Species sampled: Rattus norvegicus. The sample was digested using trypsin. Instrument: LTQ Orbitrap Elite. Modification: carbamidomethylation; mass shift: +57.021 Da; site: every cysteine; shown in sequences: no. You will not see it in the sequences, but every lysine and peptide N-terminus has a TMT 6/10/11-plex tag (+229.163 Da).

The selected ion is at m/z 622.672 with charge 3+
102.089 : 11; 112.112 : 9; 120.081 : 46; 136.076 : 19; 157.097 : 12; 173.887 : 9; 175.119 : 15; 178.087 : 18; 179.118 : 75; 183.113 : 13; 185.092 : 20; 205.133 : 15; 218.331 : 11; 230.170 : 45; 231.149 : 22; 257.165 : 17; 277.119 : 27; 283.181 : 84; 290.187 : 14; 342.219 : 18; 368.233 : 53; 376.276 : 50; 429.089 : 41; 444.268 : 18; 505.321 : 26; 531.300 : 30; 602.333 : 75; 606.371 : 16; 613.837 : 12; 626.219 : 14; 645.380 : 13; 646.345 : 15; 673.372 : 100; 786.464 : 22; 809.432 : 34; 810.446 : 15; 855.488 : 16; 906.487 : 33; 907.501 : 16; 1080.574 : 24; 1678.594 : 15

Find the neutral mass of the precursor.
The expression (m/z − 1.00728) × 3 evaluates to 1864.994 Da.

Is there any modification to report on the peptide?
The answer is no.

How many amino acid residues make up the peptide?
16 residues in total.

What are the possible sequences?
VDSAALSSPSMFVLGR (high)

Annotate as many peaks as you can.
175.119: y(1), 809.432: y(7), 906.487: y(8), 444.268: b(2), 531.300: b(3), 602.333: b(4), 673.372: b(5), 786.464: b(6), 855.488: b(7)-H2O, 645.380: a(5), 120.081: imm. F, 230.170: tag ion

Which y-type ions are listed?
y1, y7 and y8.